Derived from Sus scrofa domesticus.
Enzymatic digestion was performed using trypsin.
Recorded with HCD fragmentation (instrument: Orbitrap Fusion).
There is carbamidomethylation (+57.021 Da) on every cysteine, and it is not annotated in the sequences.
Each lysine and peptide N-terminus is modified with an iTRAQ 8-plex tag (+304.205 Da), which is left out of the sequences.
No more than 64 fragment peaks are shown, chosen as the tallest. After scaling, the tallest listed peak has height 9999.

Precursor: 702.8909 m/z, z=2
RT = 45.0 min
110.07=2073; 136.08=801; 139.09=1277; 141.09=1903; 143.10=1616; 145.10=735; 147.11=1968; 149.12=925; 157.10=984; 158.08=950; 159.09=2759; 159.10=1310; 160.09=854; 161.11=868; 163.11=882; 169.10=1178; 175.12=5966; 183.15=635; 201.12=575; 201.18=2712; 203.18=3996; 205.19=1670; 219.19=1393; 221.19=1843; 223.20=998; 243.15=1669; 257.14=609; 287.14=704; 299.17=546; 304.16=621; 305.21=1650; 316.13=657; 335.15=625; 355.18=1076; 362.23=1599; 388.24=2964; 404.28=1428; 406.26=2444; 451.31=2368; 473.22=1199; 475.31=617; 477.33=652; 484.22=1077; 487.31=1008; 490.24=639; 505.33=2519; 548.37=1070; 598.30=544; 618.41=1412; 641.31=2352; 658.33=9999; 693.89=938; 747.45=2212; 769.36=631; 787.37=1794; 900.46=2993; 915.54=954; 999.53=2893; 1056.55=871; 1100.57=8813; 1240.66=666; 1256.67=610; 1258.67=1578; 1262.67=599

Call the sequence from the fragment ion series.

Converting the precursor at m/z 702.8909 (2+) to neutral mass gives 1403.767 Da.

Series: y; read from: C-terminus; start: water plus a proton (19.018):
y1 175.12: +156.10 = R
y2 304.16: +129.04 = E
y3 490.24: +186.08 = W
y5 658.33: +168.09 = a gap that fits A + P (order open)
y6 787.37: +129.04 = E
y7 900.46: +113.09 = L/I
y8 999.53: +99.07 = V
From the final y ion to the full peptide (MH+): 405.24 = T with the terminal +304.21

b ladder from the N-terminus, baseline proton = 1.007:
b1 406.26: +405.25 = T with the terminal +304.21
b2 505.33: +99.07 = V
b3 618.41: +113.08 = L/I
b4 747.45: +129.04 = E
b6 915.54: +168.09 = a gap that fits A + P (order open)
Difference between MH+ less water and the last b ion: 471.22 = an unassigned stretch

That gives TVLE<gap 168.09>WER; these steps do not settle the rest. I and L are not distinguished.

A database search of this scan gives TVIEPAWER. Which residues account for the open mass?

Gap 168.09 -> PA (168.090)
Total: 1403.772 Da calculated, 1403.767 Da from the precursor.

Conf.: confident
Ions assigned: 159.09 (imm(W)) | 169.10 (int PA) | 175.12 (y1) | 287.14 (y2-NH3) | 304.16 (y2) | 316.13 (int WE) | 355.18 (int PAW) | 406.26 (b1) | 473.22 (y3-NH3) | 477.33 (a2) | 484.22 (int EPAW) | 487.31 (b2-H2O) | 490.24 (y3) | 505.33 (b2) | 618.41 (b3) | 641.31 (y5-NH3) | 658.33 (y5) | 693.89 (precursor-H2O++) | 747.45 (b4) | 769.36 (y6-H2O) | 787.37 (y6) | 900.46 (y7) | 915.54 (b6) | 999.53 (y8)